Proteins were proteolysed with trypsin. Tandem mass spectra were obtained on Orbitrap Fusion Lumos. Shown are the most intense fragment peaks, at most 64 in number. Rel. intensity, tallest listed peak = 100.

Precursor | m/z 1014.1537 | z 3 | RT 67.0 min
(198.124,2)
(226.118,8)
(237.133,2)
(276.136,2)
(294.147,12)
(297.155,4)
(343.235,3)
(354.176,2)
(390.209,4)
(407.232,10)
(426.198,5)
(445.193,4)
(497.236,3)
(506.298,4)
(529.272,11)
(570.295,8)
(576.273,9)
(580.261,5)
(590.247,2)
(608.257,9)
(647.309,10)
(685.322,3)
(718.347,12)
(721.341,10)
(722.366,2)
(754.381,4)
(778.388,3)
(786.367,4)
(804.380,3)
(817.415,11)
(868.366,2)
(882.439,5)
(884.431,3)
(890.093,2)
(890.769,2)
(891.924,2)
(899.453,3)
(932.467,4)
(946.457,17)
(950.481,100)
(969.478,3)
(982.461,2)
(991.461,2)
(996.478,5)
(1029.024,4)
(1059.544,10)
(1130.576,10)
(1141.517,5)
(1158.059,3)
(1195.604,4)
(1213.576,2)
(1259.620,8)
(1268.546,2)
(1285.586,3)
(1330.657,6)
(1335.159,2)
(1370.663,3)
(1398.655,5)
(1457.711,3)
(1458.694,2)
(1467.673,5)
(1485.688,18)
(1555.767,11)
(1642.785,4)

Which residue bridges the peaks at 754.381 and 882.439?
Gap of 128.058 observed, consistent with residue mass 128.059 for glutamine (Q).

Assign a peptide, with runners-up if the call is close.
RVSGEPQQSGDGSLSPQAEAIEVAAGESAGR (confidence 99%)

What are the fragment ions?
198.12 internal-PQ-CO; 226.12 internal-PQ; 297.16 internal-PQA; 354.18 internal-PQQ; 390.21 y_4; 426.20 internal-PQAE; 497.24 internal-PQAEA; 529.27 b_5; 576.27 y_6; 647.31 y_7; 718.35 y_8; 721.34 y_15-NH3²⁺; 754.38 b_7; 778.39 y_16²⁺; 817.42 y_9; 882.44 b_8; 946.46 y_10; 969.48 b_9; 982.46 b_20-H2O²⁺; 991.46 b_20²⁺; 1059.54 y_11; 1130.58 y_12; 1141.52 b_11; 1259.62 y_13; 1268.55 b_13-NH3; 1330.66 y_14; 1370.66 a_14; 1398.66 b_14; 1467.67 b_15-H2O; 1485.69 b_15; 1555.77 y_16; 1642.79 y_17

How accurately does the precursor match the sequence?
That is an error of -3.3 ppm, since the calculated m/z is 1014.1571.